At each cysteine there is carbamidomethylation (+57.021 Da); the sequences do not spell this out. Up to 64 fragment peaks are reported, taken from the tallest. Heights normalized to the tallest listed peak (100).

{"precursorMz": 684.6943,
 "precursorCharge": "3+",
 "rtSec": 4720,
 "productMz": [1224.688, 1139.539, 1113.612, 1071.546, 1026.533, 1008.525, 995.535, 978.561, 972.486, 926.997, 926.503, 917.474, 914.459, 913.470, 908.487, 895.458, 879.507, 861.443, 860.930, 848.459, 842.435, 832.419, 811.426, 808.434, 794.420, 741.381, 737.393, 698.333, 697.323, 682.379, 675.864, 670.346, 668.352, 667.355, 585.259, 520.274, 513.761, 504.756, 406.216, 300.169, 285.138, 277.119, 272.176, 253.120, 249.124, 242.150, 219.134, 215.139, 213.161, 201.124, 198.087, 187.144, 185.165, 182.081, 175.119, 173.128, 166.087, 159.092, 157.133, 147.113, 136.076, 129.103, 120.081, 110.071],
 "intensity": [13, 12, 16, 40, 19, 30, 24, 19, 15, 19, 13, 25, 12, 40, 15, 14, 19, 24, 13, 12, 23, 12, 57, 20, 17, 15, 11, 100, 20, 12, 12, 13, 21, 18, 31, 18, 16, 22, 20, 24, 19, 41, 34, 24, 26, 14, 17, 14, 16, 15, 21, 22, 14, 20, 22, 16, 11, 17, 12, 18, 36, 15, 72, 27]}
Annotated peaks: y2 +LS at 219.134, y7 at 741.381, y8 +T at 842.435, y9 +A at 913.470, b2 +HF at 285.138, b4 +WN at 585.259, b5 +L at 698.333, b6 +I at 811.426, b6^2+ at 406.216, b8^2+ +QS at 513.761, b14^2+ at 832.419, b15^2+ +G at 860.930, b16^2+ +L at 917.474, y2-H2O at 201.124, y9-H2O at 895.458, b8-H2O^2+ at 504.756, a5 at 670.346, precursor^2+ at 1026.533, internal-IQ at 242.150, H immonium at 110.071, F immonium at 120.081, W immonium at 159.092
Matches:
  HFWNLIQSLATSQHGLLS (very high, 99%)
Calculated mass: 2051.0589 Da
Cleavages seen: 11 of 17
Cleavage: one end was not made by the enzyme

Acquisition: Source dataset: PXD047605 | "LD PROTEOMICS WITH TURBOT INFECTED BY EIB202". The sample was taken from Scophthalmus maximus. Sample details: material: liver lipid droplets; time: 48 hours post-injection; treatment: PBS injection (control). Digested with trypsin. Tandem mass spectra were obtained on Q Exactive HF by means of HCD fragmentation.